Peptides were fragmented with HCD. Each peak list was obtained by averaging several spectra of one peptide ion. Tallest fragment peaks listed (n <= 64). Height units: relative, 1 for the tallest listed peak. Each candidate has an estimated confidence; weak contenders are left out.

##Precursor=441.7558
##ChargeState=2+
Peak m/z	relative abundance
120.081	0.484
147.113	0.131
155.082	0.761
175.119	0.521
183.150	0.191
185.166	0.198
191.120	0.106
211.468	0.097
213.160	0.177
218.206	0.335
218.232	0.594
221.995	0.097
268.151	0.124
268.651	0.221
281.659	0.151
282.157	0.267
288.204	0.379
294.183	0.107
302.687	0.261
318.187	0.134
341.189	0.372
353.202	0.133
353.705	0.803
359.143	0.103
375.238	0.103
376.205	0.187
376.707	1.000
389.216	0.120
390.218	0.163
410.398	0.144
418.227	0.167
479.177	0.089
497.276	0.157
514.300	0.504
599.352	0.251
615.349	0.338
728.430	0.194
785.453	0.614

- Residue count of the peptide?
  The peptide has 8 residues.

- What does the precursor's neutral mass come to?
  Applying (m/z − 1.00728) × 2 yields 881.497 Da.

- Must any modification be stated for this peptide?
  No, there is none to report.

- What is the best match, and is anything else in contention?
  PGITPELR
Probability: 0.99
Next best: none in contention

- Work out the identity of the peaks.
  175.119: y(1); 288.204: y(2); 514.300: y(4); 615.349: y(5); 728.430: y(6); 785.453: y(7); 155.082: b(2); 497.276: y(4)-NH3

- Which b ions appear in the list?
  b2.

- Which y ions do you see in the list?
  y1, y2, y4, y5, y6 and y7.

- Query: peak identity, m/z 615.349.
  Ion: y(5). m/z: 615.349. Corresponds to the last 5 residues (TPELR), charge 1+.